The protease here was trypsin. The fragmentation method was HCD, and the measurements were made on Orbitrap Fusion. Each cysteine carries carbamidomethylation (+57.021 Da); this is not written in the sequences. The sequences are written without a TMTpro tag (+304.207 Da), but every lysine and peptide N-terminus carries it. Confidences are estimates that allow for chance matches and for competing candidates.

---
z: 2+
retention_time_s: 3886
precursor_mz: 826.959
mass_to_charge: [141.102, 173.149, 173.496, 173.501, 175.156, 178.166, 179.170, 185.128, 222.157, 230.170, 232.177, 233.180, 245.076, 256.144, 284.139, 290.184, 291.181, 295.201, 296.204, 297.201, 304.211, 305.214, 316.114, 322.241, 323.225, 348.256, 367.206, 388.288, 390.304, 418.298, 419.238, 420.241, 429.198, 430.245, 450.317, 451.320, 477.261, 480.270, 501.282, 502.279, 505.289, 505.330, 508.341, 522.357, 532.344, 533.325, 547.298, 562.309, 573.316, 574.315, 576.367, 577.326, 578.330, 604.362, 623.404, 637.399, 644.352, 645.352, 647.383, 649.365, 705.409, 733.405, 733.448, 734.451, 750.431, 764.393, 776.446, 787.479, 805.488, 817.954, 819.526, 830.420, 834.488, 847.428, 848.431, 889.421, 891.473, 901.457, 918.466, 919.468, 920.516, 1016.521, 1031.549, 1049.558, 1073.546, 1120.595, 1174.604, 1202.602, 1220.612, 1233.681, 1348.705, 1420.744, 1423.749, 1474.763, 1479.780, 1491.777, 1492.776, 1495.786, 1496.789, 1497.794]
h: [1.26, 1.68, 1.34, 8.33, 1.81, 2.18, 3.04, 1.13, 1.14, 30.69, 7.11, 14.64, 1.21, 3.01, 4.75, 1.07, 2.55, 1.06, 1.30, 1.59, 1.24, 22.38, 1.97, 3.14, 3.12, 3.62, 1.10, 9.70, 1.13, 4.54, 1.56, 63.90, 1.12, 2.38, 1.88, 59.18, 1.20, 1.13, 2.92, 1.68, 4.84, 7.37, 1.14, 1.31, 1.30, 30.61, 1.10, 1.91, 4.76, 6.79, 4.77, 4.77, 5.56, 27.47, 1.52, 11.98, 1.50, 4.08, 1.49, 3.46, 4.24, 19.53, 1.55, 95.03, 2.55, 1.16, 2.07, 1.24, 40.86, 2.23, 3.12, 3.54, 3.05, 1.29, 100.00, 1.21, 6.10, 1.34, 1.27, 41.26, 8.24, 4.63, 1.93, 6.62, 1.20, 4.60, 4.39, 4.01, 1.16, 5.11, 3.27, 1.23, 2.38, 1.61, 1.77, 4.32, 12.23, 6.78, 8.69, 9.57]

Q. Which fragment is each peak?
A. y1 +K at 451.320, y2 +W at 637.399, y3 +P at 734.451, y4 +A at 805.488, y5 +D at 920.516, y6 +E at 1049.558, y7 +A at 1120.595, y8 +L at 1233.681, b1 +D at 420.241, b2 +L at 533.325, b3 +A at 604.362, b4 +E at 733.405, b5 +D at 848.431, b6 +A at 919.468, b7 +P at 1016.521, b8 +W at 1202.602, y4-18 at 787.479, y6-18 at 1031.549, b5-18 at 830.420, b6-18 at 901.457, a2 at 505.330, a3 at 576.367, a4 at 705.409, a6 at 891.473, a8 at 1174.604, precursor-18(2+) at 817.954, int(LA) at 185.128, int(ED) at 245.076, int(PW-28) at 256.144, int(PW) at 284.139, int(AED) at 316.114, int(LAED) at 429.198, whole tag at 305.214

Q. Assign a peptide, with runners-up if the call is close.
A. DLAEDAPWK
How sure: 0.99

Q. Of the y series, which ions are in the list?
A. y1, y2, y3, y4, y5, y6, y7 and y8.

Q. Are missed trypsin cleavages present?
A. None.

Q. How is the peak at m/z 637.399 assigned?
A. The peak at m/z 637.399 is assigned to y2, which represents the last 2 residues (WK), charge 1+.